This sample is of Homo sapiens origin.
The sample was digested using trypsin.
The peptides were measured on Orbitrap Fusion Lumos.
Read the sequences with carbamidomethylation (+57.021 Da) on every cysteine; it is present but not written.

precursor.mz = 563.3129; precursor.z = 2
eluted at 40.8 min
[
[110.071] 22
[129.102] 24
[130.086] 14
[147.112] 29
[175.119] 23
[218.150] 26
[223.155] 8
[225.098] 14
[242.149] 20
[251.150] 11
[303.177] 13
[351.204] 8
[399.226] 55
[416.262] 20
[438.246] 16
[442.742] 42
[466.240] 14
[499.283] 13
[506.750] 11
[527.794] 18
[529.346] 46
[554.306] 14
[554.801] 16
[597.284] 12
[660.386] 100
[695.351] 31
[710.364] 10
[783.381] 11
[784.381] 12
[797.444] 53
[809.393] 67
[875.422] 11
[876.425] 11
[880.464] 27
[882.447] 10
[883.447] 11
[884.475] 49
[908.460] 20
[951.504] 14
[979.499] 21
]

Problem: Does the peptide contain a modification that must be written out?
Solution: No, nothing to report.

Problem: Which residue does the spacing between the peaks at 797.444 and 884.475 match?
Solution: The peaks are 87.031 apart, matching serine (S) with residue mass 87.032.

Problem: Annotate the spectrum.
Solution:
immonium H	110.071
y1	175.119
SH internal	225.098
b3	242.149
y2	303.177
y6(2+)	399.226
y3	416.262
a5	438.246
y7(2+)	442.742
b5	466.240
y8(2+)	499.283
y9(2+)	527.794
y4	529.346
precursor-H2O(2+)	554.306
precursor-NH3(2+)	554.801
b6	597.284
y5	660.386
b7	710.364
y6	797.444
y7	884.475
b9	951.504

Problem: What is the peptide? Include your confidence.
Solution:
  AGLSHMLIQR - very high
Likely co-fragmented peptide: RYIFDNVAK (2+), giving y1 147.112, y2 218.150, b5 695.351, b6 809.393, b7 908.460, b8 979.499